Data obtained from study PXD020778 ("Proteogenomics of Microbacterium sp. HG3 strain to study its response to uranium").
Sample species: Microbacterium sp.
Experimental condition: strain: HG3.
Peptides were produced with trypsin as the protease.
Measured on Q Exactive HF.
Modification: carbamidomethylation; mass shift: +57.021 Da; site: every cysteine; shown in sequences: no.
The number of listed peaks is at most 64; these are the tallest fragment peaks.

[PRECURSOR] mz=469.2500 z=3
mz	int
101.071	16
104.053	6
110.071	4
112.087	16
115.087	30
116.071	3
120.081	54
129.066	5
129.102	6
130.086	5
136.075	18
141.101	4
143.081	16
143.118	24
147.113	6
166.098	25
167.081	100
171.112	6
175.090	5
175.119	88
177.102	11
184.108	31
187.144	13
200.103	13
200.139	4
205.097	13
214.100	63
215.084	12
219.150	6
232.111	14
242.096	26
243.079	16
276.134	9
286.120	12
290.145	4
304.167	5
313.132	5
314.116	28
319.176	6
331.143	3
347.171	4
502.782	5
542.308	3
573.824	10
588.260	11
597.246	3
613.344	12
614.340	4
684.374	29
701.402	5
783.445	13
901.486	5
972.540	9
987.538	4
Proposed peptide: QMAAGFVAALRDR
Est. probability: 99%
PTMs: none
Calculated mass: 1404.7296 Da
Precursor mass error: -1.0 ppm
Intensity explained: 59%
Backbone bonds with an ion: 6 of 12
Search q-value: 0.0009
Fragment annotation: 175.119 (y1), 120.081 (F immonium), 115.087 (int(AA-CO)), 684.374 (y6-NH3), 314.116 (b3-NH3), 242.096 (b2-H2O), 143.118 (int(VA-CO)), 243.079 (b2-NH3), 101.071 (a1), 112.087 (R-NH3 immonium), 143.081 (int(AA)), 232.111 (a2), 783.445 (y7-NH3), 200.103 (int(AAG)), 205.097 (int(GF)), 613.344 (y5-NH3), 177.102 (int(GF-CO)), 588.260 (b6-H2O), 573.824 (y11++), 276.134 (int(AGF)), 171.112 (int(VA)), 104.053 (M immonium), 701.402 (y6), 129.066 (int(AG)), 502.782 (y9++), 313.132 (b3-H2O), 304.167 (int(GFV)), 347.171 (int(AAGF)), 290.145 (y2), 987.538 (y9-NH3), 331.143 (b3), 542.308 (y4-NH3)